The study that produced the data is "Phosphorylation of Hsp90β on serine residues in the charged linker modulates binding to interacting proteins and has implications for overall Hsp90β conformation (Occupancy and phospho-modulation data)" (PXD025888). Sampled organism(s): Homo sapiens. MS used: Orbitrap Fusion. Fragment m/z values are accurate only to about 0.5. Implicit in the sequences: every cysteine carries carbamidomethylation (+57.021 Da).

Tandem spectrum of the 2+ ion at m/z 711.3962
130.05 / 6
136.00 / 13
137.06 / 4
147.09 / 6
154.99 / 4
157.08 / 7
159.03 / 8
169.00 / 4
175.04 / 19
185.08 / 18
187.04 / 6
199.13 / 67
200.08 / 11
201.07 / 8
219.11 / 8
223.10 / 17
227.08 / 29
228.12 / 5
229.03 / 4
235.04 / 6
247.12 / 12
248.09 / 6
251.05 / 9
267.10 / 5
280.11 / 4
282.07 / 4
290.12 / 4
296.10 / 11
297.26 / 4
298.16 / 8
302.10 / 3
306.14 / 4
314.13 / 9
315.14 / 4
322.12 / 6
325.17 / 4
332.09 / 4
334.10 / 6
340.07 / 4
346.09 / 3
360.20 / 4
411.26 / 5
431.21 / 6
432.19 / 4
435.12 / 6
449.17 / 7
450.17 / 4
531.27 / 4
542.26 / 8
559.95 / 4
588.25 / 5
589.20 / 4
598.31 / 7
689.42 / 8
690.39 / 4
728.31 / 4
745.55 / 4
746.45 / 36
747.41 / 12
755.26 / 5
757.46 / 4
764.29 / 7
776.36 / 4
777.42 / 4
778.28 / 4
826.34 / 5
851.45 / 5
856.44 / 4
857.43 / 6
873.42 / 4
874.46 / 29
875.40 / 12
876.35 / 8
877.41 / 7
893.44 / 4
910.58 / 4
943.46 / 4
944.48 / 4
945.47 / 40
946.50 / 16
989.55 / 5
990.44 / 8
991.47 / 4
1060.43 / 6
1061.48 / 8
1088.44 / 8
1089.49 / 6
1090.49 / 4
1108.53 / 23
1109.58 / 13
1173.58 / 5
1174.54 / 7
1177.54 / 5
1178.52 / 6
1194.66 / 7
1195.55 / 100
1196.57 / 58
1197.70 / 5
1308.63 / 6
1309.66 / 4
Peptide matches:
1. IISYAQGFMLLR[+10.0083] - 0.99
PTMs: a heavy SILAC label on R12; Molecular formula: C60[13C]6H106N12[15N]4O16S; Theoretical neutral mass: 1420.7776 Da; Precursor error: +0.2 ppm; Share of listed intensity explained: 58%; Cleavages seen: 11 of 11; Source protein: 6-phosphogluconate dehydrogenase, decarboxylating (PGD, P52209); Residues: 332-343; Taxon: Homo sapiens; Precursor neutral mass: 1420.778 Da; Order taken from the database: none
Peaks accounted for:
  1195.55 y10+
  199.13 a2+
  1196.57 y10+ 13C
  945.47 y8+
  746.45 y6+
  227.08 b2+
  874.46 y7+
  1108.53 y9+
  185.08 y1+
  946.50 y8+ 13C
  136.00 immonium Y
  1109.58 y9+ 13C
  875.40 y7+ 13C
  747.41 y6+ 13C
  296.10 b3-H2O+
  314.13 b3+
  298.16 y2+
  542.26 y4+
  689.42 y5+
  449.17 a4+
  857.43 y7-NH3+
  1178.52 y10-NH3+
  1308.63 y11+
  1177.54 y10-H2O+
  411.26 y3+
  1309.66 y11+ 13C
  856.44 y7-H2O+
  690.39 y5+ 13C
  280.11 y2-H2O+